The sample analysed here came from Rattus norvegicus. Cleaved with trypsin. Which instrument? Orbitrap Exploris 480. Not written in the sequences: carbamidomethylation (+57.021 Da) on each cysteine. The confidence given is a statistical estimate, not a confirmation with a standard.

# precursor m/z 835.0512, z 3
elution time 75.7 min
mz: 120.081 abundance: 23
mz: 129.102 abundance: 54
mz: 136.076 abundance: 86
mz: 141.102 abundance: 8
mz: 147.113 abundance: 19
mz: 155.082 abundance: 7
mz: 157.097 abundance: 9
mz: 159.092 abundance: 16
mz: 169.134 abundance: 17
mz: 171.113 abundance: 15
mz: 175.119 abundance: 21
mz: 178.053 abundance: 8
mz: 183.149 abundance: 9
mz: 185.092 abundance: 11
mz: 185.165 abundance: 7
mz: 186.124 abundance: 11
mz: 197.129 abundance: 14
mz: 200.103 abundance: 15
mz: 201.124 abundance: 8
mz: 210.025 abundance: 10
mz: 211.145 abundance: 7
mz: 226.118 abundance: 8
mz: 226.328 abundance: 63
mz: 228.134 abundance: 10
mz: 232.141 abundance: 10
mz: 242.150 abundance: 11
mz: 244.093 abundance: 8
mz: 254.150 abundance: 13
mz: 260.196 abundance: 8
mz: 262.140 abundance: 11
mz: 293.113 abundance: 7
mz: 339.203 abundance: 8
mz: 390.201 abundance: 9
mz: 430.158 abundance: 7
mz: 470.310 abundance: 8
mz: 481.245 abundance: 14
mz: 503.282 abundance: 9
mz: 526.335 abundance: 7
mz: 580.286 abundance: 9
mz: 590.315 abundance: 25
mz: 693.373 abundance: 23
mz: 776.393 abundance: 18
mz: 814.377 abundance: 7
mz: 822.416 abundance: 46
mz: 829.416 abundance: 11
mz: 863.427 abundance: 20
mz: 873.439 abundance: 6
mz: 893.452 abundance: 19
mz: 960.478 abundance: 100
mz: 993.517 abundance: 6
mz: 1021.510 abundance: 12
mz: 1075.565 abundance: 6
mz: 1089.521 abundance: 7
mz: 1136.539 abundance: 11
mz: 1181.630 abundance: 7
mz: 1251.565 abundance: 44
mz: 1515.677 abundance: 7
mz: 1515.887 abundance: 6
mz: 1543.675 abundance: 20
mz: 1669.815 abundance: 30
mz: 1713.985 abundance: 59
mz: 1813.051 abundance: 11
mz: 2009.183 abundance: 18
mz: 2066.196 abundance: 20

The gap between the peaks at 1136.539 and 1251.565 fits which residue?
The separation is 115.026, consistent with aspartate (D) at residue mass 115.027.

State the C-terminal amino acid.
Residue: lysine (K).

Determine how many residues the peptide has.
Its length is 20 residues.

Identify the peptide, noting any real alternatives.
FREFLEAQDDYEPSWSLQDK (99%)

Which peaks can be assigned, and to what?
y1 +K = 147.113, y2 +D = 262.140, y3 +Q = 390.201, y4 +L = 503.282, y5 +S = 590.315, y6 +W = 776.393, y7 +S = 863.427, y8 +P = 960.478, y9 +E = 1089.521, b4 = 580.286, b5 +L = 693.373, b6 +E = 822.416, b7 +A = 893.452, b8 +Q = 1021.510, b9 +D = 1136.539, b10 +D = 1251.565, b12 +YE = 1543.675, y1-H2O = 129.102, a8 = 993.517, a12 = 1515.677, int(PS-CO) = 157.097, int(PS) = 185.092, int(AQ) = 200.103, int(SL) = 201.124, int(LQ) = 242.150, int(QD) = 244.093, int(YE) = 293.113, int(AQDD) = 430.158, imm. F = 120.081, imm. Y = 136.076, imm. W = 159.092

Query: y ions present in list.
y1, y2, y3, y4, y5, y6, y7, y8 and y9.

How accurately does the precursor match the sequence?
m/z (calc) = 835.0519; error = -0.9 ppm.